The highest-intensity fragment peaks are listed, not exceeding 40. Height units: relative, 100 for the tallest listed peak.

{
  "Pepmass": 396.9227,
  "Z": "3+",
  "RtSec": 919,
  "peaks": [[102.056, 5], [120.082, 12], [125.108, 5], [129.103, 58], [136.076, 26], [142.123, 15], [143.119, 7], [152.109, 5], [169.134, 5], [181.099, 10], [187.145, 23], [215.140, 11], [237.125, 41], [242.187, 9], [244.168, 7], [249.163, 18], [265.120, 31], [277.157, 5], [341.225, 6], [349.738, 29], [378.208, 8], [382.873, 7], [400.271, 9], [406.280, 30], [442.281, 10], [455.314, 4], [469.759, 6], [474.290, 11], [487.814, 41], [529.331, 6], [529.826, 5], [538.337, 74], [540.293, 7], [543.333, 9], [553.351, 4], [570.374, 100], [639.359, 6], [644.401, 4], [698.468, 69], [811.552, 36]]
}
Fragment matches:
* 244.168 = y2 +PK
* 400.271 = y3 +R
* 570.374 = y5 +GL
* 698.468 = y6 +K
* 349.738 = y6++
* 811.552 = y7 +L
* 406.280 = y7++
* 487.814 = y8++ +Y
* 538.337 = y9++ +T
* 215.140 = b2 +LT
* 378.208 = b3 +Y
* 129.103 = y1-H2O
* 553.351 = y5-NH3
* 341.225 = y6-NH3++
* 529.331 = y9-H2O++
* 529.826 = y9-NH3++
* 187.145 = a2
* 237.125 = internal TY-CO
* 242.187 = internal LK
* 249.163 = internal YL-CO
* 265.120 = internal TY
* 277.157 = internal YL
* 455.314 = internal KGLR
* 136.076 = Imm-Y
Interpretation: LTYLKGLRPK
Estimated confidence: very high
Elemental formula: C56H97N15O13
Calculated mass: 1187.7390 Da
Precursor error: +6.1 ppm
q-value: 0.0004
Protein match: Flavorubredoxin (SAMN02745219_01640, A0A1M6G5M6)
Protein positions: 320-329
Observed mass: 1187.746 Da

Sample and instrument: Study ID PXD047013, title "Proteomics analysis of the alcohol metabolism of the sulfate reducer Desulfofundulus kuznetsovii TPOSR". The specimen is from Desulfofundulus sp. TPOSR. The proteins underwent trypsin digestion. Acquired on Orbitrap Exploris 480 with HCD.